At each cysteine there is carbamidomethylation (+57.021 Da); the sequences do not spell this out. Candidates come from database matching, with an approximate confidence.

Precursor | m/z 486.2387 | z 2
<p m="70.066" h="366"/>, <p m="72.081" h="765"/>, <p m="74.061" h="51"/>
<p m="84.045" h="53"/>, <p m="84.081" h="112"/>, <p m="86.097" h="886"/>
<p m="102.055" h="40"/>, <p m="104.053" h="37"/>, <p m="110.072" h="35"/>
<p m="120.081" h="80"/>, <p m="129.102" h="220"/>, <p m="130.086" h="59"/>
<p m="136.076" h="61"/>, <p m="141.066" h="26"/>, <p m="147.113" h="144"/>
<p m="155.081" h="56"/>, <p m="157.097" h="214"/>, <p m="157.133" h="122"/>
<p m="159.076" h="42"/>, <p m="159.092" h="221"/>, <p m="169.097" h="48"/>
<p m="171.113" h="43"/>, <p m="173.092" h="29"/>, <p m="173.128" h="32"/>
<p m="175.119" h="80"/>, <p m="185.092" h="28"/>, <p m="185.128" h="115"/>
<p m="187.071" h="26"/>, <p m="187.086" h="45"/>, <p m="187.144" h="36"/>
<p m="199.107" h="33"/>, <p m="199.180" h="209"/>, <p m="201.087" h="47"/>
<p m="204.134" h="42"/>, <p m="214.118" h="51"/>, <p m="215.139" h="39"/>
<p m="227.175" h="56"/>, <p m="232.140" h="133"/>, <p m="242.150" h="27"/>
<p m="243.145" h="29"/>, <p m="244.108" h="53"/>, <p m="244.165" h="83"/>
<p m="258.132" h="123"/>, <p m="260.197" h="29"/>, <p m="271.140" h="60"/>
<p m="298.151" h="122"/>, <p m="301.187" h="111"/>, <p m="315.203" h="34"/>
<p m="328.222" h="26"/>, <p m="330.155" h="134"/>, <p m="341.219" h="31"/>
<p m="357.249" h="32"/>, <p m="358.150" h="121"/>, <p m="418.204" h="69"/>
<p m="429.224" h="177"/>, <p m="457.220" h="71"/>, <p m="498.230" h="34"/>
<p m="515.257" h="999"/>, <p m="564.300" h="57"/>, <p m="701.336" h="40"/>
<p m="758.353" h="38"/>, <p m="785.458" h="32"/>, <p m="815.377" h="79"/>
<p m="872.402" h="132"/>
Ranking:
1. VGGGWPGEGR 99%
Chemical formula: C42H62N14O13
Precursor mass error: +0.8 ppm
Intensity explained: 58%
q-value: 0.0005
Source protein: Deleted in malignant brain tumors 1 protein (PLOB_00031346, A0ABN8MWW4)
Residues: 174-183
Cleavage: one end was not made by the enzyme
Labelled peaks: {"P immonium": 70.066, "V immonium": 72.081, "E-18 immonium": 84.045, "E immonium": 102.055, "a2": 129.102, "internal-PG": 155.081, "b2": 157.097, "internal-GE-28": 159.076, "W immonium": 159.092, "y1": 175.119, "internal-GE": 187.071, "b3": 214.118, "y2": 232.140, "a4": 243.145, "internal-GW": 244.108, "y5^2": 258.132, "b4": 271.140, "internal-GGGW": 358.150, "y4": 418.204, "a5": 429.224, "b5": 457.220, "y5-17": 498.230, "y5": 515.257, "y6": 701.336, "y7": 758.353, "y8": 815.377, "y9": 872.402}

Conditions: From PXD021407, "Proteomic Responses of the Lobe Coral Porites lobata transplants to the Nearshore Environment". The analysed material came from Porites lobata. The sample: material: coral fragment; extract: host S9 post-mitochondrial protein fraction, tryptic digest. The proteins were cleaved with trypsin. Instrument and fragmentation method: Q Exactive, HCD.